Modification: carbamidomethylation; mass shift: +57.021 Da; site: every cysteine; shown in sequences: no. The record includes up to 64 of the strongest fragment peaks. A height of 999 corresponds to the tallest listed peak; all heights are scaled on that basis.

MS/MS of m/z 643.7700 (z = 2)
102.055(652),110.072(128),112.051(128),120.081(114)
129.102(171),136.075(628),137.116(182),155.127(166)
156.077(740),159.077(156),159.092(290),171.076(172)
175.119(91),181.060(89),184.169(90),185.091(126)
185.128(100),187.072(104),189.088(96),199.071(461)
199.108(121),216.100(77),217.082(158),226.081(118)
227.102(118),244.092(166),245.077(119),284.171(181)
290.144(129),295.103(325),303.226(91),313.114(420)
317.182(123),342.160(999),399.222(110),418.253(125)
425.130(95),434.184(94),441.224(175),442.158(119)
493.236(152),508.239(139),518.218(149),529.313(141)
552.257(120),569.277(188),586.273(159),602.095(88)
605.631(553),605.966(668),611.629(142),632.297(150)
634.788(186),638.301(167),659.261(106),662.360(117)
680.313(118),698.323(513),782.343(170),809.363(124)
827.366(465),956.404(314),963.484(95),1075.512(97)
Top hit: ESNEEEQVWH
Confidence: 99%
Could also be: n/a
Calculated monoisotopic mass: 1285.5211 Da
Explained intensity: 47%
Bond coverage: 8 of 9
Protein: Inorganic pyrophosphatase 2, mitochondrial (PPA2, Q9H2U2)
Location: 321-330
Neutral mass: 1285.525 Da
Stretches of unproven order: E1-S2
Ions assigned: y1 (156.077), y2 (342.160), y3 (441.224), y4 (569.277), y5 (698.323), y6 (827.366), y7 (956.404), b2 (217.082), y4-NH3 (552.257), y5-H2O (680.313), y6-H2O (809.363), b2-H2O (199.071), b3-H2O (313.114), b4-H2O (442.158), a1 (102.055), a2 (189.088), int NE-CO (216.100), int NE-H2O (226.081), int NE (244.092), imm H (110.072), imm W (159.092)

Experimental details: Source species: Homo sapiens. Tandem mass spectra were obtained by HCD.